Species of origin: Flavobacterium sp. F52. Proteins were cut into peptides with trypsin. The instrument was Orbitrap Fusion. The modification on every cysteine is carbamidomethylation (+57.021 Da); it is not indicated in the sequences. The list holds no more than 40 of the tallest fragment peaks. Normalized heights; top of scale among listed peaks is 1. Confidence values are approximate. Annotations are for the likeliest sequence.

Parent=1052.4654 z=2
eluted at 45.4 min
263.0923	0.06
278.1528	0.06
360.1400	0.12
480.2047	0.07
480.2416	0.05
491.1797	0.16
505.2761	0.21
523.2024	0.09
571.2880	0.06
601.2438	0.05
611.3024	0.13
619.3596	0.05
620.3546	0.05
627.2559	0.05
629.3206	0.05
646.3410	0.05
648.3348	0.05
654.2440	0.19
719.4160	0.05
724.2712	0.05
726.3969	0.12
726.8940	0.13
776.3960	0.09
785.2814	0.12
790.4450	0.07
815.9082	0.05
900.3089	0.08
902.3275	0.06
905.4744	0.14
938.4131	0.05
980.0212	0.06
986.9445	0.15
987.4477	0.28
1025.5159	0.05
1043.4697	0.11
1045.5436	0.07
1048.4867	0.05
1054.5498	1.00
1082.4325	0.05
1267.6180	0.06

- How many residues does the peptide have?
  Length: 18 residues.

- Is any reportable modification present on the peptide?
  No modification to report.

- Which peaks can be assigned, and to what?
  987.45  y17 2+ 13C
505.28  y4
654.24  b5
491.18  b4
986.94  y17 2+
905.47  y8
360.14  b3
785.28  b6
1043.47  parent-H2O 2+
523.20  PMMY internal
900.31  b7
790.45  y7
278.15  y2
719.42  y6
938.41  y16 2+

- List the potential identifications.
  MPMMYMDDAIDATINIMK (near certain)